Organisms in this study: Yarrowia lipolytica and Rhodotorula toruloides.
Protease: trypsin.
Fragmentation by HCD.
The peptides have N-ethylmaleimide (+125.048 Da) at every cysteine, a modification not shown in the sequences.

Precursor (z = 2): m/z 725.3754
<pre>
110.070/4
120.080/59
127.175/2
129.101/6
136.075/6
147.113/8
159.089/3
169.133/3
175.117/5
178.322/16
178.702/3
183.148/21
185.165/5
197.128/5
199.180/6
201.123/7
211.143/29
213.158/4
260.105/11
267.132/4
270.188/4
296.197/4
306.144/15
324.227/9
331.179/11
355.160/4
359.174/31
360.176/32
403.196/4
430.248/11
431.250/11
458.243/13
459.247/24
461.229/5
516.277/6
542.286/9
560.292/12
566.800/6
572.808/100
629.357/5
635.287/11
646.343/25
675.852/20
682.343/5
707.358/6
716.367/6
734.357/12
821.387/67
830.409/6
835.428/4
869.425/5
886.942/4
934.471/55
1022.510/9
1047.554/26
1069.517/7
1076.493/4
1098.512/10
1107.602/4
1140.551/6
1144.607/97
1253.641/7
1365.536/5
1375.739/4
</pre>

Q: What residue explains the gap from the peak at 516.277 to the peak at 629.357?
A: The match is leucine or isoleucine (L/I): gap 113.080, residue mass 113.084.

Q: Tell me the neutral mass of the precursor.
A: With 1.00728 as the proton mass, (m/z − 1.00728) × 2 = 1448.736 Da.

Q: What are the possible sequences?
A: TGFPLISVEETEK
Conf.: very high
Not ruled out: none in contention

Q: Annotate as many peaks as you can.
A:
mz,ion
120.08,imm(F)
129.10,y1-H2O
147.11,y1
183.15,int(PL-CO)
201.12,int(IS)
211.14,int(PL)
306.14,b3
324.23,int(PLI)
360.18,y3-NH3
403.20,b4
516.28,b5
572.81,y10^2
629.36,b6
635.29,y5
646.34,y11^2
716.37,prec-H2O^2
734.36,y6
821.39,y7
934.47,y8
1047.55,y9
1144.61,y10

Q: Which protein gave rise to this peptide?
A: Aminopeptidase (RHTO0S_03e05908g, A0A061AS54, Rhodotorula toruloides), residues 518 to 530 (other genes whose proteins hold it: 2).

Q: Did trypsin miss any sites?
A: The peptide contains none.

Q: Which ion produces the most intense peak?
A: mz=572.808; ion=y10^2; description=the last 10 residues (PLISVEETEK), charge 2+

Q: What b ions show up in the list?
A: b3, b4, b5 and b6.